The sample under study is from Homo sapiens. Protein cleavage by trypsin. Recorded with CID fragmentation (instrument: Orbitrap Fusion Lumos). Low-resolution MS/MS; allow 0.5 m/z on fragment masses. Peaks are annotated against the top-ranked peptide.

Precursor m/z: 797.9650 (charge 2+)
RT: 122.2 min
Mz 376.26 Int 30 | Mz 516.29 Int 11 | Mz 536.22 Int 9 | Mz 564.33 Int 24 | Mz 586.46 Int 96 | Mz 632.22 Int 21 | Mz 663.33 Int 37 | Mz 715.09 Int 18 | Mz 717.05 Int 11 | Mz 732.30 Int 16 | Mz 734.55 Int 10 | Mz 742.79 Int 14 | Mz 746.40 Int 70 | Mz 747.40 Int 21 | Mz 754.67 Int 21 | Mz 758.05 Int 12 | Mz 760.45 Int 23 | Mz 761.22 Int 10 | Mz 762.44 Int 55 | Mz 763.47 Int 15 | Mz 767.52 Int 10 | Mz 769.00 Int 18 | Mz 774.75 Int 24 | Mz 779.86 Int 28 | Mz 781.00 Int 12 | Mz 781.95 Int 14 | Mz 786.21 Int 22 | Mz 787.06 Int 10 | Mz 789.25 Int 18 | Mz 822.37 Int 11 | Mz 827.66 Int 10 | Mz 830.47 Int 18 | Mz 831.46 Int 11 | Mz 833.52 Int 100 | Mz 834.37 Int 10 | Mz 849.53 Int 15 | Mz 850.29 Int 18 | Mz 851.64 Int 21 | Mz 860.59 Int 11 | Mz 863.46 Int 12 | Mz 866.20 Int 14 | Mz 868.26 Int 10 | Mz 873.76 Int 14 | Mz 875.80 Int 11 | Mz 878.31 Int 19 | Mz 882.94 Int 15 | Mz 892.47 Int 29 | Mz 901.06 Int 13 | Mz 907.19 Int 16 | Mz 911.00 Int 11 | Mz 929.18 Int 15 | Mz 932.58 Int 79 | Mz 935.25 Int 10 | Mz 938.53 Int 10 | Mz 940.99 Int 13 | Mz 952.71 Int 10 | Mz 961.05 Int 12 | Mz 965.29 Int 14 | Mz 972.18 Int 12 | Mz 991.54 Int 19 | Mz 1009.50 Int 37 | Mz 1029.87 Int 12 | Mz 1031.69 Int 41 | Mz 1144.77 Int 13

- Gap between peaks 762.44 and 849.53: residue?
  For a gap of 87.09, the match is serine (S), with residue mass 87.03.

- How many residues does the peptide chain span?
  The peptide is 12 residues long.

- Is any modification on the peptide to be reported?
  Yes, namely carbamidomethylation on C9 and a TMT 6/10/11-plex tag on K12.

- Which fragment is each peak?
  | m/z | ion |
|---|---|
| 376.26 | y1 |
| 586.46 | y3 |
| 746.40 | y4 |
| 833.52 | y5 |
| 932.58 | y6 |
| 1031.69 | y7 |
| 516.29 | y7^2 |
| 1144.77 | y8 |
| 564.33 | b5 |
| 663.33 | b6 |
| 762.44 | b7 |
| 849.53 | b8 |
| 1009.50 | b9 |
| 991.54 | b9-18 |
| 789.25 | precursor-18^2 |
| 747.40 | y4 M+1 |
| 763.47 | b7 M+1 |
| 834.37 | y5 M+1 |

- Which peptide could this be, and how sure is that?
  FVGFIVVSC(cam)PLK(tmt) (very strong)

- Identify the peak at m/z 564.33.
  m/z 564.33 = b5; the first 5 residues (FVGFI), charge 1+.

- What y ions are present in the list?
  y1, y3, y4, y5, y6, y7 and y8.